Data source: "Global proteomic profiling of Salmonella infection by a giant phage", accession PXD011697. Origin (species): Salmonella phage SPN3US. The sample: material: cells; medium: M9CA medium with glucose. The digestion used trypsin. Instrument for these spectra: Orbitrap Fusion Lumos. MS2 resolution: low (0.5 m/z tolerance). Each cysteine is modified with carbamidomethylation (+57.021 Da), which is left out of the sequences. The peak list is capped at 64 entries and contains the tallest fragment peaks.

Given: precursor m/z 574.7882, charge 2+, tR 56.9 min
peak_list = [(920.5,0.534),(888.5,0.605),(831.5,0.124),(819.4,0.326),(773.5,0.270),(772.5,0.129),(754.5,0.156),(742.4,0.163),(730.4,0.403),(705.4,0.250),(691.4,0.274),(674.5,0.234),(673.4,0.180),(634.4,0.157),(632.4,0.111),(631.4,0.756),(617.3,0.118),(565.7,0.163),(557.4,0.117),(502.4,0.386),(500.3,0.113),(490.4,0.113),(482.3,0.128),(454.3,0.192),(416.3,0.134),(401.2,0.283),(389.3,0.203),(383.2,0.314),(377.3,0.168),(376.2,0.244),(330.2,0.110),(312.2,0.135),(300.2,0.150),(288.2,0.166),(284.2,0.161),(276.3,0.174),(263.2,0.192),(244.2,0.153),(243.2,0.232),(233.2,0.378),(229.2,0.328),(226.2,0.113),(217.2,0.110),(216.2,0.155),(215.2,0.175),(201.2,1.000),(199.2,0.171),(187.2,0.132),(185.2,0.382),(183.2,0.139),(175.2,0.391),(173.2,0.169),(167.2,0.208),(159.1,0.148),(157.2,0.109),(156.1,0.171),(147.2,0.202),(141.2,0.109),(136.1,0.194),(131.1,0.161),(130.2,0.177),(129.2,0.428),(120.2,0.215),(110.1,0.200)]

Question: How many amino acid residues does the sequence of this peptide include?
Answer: It has 9 residues.

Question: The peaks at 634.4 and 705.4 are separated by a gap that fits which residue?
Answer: That is a gap of 71.0, so it matches alanine (A) (residue mass 71.0).

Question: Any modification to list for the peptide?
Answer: Yes, namely dioxidation on W6.

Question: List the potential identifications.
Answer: DITNAW(+31.99)QLR (90%)

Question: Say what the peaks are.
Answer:
y1: 175.2
y2: 288.2
y3: 416.3
y4: 634.4
y5: 705.4
y6: 819.4
y7: 920.5
b2: 229.2
b3: 330.2
y4-NH3: 617.3
b3-H2O: 312.2
a2: 201.2
p-H2O(2+): 565.7

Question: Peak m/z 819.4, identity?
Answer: The ion y6 gives the peak at m/z 819.4; it corresponds to the last 6 residues (NAWQLR), charge 1+.

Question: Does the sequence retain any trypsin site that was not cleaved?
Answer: None were missed.